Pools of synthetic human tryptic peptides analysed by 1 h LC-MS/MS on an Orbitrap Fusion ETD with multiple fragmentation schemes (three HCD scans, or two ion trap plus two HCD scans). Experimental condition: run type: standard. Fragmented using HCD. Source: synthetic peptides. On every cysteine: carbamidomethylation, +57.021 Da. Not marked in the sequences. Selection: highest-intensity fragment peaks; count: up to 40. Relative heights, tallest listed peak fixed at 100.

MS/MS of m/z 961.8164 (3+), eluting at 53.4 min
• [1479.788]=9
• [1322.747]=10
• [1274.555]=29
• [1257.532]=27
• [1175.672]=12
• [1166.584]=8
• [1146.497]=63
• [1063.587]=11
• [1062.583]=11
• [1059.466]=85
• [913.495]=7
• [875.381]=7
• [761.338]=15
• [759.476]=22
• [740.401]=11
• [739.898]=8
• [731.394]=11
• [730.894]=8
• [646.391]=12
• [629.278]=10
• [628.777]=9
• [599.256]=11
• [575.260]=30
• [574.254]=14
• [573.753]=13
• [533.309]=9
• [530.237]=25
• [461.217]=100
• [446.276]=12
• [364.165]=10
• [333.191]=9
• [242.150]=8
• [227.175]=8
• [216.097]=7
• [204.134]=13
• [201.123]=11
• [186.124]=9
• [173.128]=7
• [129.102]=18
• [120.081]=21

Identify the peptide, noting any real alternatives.
  FGKISLLSTDLFSSIQSPSNWNPCGK (high)

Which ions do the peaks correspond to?
120.08 (imm F), 129.10 (y1-H2O), 173.13 (int. IS-CO), 186.12 (y2-H2O), 201.12 (int. IS), 204.13 (y2), 216.10 (int. QS), 227.18 (int. LL), 242.15 (int. IQ), 333.19 (b3), 364.17 (y3), 446.28 (b4), 461.22 (y4), 530.24 (y9^2+), 533.31 (b5), 573.75 (y10^2+), 574.25 (y10^2+ 13C), 575.26 (y5), 599.26 (int. PSNWN), 628.78 (y11-H2O^2+), 629.28 (y11-H2O^2+ 13C), 646.39 (b6), 739.90 (b14-H2O^2+), 740.40 (b14-H2O^2+ 13C), 759.48 (b7), 761.34 (y6), 875.38 (y7), 1059.47 (y9), 1062.58 (b10), 1063.59 (b10 13C), 1146.50 (y10), 1175.67 (b11), 1257.53 (y11-NH3), 1274.56 (y11)

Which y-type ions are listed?
y2, y3, y4, y5, y6, y7, y9, y10 and y11.